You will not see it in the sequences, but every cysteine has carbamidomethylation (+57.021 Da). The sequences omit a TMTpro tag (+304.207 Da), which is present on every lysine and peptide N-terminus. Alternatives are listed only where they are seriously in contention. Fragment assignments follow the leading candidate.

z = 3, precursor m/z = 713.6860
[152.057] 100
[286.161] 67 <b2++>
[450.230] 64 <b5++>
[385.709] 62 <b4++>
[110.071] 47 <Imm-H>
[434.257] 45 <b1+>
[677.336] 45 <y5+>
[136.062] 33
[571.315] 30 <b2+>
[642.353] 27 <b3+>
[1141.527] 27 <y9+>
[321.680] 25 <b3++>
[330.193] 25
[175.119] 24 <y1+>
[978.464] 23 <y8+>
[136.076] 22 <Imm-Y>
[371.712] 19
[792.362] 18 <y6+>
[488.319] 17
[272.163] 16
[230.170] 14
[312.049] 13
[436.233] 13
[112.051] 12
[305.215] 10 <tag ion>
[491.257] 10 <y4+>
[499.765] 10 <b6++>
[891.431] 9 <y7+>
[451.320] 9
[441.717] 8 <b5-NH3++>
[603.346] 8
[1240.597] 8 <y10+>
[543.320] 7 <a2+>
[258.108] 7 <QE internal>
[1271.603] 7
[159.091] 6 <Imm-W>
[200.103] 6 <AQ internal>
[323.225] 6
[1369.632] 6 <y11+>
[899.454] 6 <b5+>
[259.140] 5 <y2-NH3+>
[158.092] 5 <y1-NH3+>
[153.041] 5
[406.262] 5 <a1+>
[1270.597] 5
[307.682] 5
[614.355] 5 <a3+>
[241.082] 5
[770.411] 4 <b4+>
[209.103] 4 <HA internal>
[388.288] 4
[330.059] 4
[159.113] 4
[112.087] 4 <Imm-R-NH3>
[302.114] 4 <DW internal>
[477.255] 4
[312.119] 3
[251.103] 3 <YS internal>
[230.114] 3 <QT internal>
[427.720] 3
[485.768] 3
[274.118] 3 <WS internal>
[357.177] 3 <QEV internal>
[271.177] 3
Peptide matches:
1) EHAQEVYSVDWSQTR, secure
Mods: only the fixed ones | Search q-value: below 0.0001 | From protein: Peroxisomal targeting signal 2 receptor (PEX7, O00628) | Observed mass: 2138.036 Da

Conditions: The origin of the sample is Homo sapiens. Proteins were proteolysed with trypsin. Spectra from Orbitrap Exploris 480, fragmentation method HCD.